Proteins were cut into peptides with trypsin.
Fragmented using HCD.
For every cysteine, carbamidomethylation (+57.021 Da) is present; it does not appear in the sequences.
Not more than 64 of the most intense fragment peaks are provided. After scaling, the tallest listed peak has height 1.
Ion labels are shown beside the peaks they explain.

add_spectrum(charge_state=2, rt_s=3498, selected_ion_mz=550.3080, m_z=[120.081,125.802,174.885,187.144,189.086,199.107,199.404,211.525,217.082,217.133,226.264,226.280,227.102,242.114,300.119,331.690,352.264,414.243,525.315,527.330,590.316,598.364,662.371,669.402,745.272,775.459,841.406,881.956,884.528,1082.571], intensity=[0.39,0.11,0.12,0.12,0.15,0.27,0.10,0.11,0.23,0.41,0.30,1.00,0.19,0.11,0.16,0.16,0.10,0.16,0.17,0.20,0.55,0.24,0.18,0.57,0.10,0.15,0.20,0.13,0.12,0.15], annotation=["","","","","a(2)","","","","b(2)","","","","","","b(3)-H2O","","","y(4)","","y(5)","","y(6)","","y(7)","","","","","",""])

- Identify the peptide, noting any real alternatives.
  SETLAALAPAR
Match probability: 0.99